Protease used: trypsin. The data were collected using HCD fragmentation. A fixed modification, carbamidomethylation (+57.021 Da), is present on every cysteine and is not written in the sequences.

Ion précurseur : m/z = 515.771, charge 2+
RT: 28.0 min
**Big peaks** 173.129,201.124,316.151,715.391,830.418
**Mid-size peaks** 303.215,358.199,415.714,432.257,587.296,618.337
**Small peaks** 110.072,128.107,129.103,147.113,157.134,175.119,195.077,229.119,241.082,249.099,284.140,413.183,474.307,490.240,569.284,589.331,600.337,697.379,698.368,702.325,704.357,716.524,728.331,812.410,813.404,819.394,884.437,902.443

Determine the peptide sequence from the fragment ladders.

Converting the precursor at m/z 515.771 (2+) to neutral mass gives 1029.527 Da.

We read the y series from the C-terminus, starting from water plus a proton (19.018):
y1 147.113: +128.095 = K
y2 303.215: +156.102 = R
y3 432.257: +129.042 = E
y4 618.337: +186.080 = W
y5 715.391: +97.054 = P
y6 830.418: +115.027 = D
How far from the last y ion to MH+? 200.12 = a gap (could be L/I + S, or T + V, in either order)

b-ion series, N-terminus onward, starting at 1.007 (a proton):
b2 201.124: +200.117 = a gap (could be L/I + S, or T + V, in either order)
b3 316.151: +115.027 = D
b ion 728.331: +412.180 = an unread stretch
b ion 884.437: +156.106 = R
Subtracting water and the last b ion from MH+: 128.09 = K

That gives <gap 200.117>DPWERK; these steps do not settle the rest.

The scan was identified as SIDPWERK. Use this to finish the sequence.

200.117 = SI (calculated 200.116)
The whole peptide comes to 1029.524 Da, against 1029.527 measured.

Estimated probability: 99%
Assigned peaks:
m/z 147.11: y1 +K
m/z 303.22: y2 +R
m/z 432.26: y3 +E
m/z 618.34: y4 +W
m/z 715.39: y5 +P
m/z 358.20: y5(2+)
m/z 830.42: y6 +D
m/z 415.71: y6(2+)
m/z 201.12: b2 +SI
m/z 316.15: b3 +D
m/z 728.33: b6 +PWE
m/z 884.44: b7 +R
m/z 129.10: y1-H2O
m/z 697.38: y5-H2O
m/z 698.37: y5-NH3
m/z 812.41: y6-H2O
m/z 173.13: a2
m/z 229.12: int. ID
m/z 284.14: int. PW
m/z 413.18: int. PWE
m/z 569.28: int. PWER